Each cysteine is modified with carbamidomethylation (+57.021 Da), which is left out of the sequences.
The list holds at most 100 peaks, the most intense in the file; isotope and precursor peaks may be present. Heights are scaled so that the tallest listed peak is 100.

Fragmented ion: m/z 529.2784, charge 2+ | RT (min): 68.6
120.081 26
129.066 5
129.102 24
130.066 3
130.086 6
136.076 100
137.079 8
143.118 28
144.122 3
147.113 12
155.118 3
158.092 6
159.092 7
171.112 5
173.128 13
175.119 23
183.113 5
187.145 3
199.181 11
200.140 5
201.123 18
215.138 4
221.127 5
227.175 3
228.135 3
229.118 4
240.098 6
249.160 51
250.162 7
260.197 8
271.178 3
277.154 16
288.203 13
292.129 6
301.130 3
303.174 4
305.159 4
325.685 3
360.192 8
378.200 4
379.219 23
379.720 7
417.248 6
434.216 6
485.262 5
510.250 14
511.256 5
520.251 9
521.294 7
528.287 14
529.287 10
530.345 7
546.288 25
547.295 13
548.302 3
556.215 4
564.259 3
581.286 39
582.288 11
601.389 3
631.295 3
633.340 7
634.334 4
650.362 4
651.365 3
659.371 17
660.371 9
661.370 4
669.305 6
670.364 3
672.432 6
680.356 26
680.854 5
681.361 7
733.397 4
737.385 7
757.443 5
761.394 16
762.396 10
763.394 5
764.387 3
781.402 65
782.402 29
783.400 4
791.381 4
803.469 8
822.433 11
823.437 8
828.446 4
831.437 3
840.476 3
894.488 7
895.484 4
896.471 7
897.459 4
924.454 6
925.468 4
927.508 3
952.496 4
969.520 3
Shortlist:
  YLTVAGMFR	99%
PTMs: none | Monoisotopic mass: 1056.5426 Da | Precursor mass error: -0.4 ppm | Matched intensity: 55% | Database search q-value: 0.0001 | Source protein: Tubulin beta chain (TUB, E6ZF69) | Position in protein: 310-318 | Taxon: Dicentrarchus labrax
Peaks accounted for: 120.081 imm. F, 129.066 int(AG), 136.076 imm. Y, 137.079 imm. Y isotope, 143.118 int(VA-CO), 144.122 int(VA-CO) isotope, 158.092 y1-NH3, 171.112 int(VA), 173.128 int(TV-CO), 175.119 y1, 183.113 int(TV-H2O), 187.145 int(LT-CO), 201.123 int(TV), 215.138 int(LT), 228.135 int(VAG), 249.160 a2, 250.162 a2 isotope, 277.154 b2, 305.159 y2-NH3, 360.192 b3-H2O, 378.200 b3, 510.250 y4, 511.256 y4 isotope, 564.259 y5-NH3, 581.286 y5, 582.288 y5 isotope, 680.356 y6, 681.361 y6 isotope, 781.402 y7, 782.402 y7 isotope, 783.400 y7 2nd isotope, 894.488 y8, 895.484 y8 isotope
Likely co-fragmented peptide: TFRDLQYLEELR (3+), giving 288.203 y2, 417.248 y3, 520.251 b4, 546.288 y4, 633.340 b5, 659.371 y5, 761.394 b6, 822.433 y6, 924.454 b7

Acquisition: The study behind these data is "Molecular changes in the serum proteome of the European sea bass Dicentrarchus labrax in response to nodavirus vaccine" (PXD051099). The specimen is from Dicentrarchus labrax. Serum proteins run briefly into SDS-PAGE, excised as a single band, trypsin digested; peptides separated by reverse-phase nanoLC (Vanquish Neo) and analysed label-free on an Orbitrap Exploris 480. Recorded for this sample: material: blood serum. The digestion used trypsin. The peptides were measured on Orbitrap Exploris 480.